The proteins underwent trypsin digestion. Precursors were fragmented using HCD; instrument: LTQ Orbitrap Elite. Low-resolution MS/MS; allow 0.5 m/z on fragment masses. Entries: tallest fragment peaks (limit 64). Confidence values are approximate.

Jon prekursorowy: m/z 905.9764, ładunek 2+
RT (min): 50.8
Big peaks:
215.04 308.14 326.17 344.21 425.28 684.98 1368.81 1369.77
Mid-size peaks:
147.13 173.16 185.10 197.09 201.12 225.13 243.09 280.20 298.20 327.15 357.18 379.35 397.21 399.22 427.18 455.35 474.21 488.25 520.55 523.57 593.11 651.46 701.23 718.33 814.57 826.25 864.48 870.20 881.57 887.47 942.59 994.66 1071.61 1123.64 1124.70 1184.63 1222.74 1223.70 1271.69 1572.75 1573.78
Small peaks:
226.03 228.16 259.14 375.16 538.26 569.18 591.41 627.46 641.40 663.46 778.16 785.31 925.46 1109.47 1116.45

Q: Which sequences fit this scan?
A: ELTVPSIEQYYLEVK, 99%

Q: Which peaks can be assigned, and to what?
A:
147.13: y1
375.16: y3
488.25: y4
651.46: y5
814.57: y6
942.59: y7
1071.61: y8
1184.63: y9
593.11: y9^2
1271.69: y10
1368.81: y11
684.98: y11^2
243.09: b2
344.21: b3
627.46: b6
228.16: y2-H2O
357.18: y3-H2O
925.46: y7-NH3
225.13: b2-H2O
326.17: b3-H2O
425.28: b4-H2O
1369.77: y11 isotope

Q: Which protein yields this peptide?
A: ATP-dependent RNA helicase CshA (Ccel_2488, B8I651, Ruminiclostridium cellulolyticum), residues 212 to 226.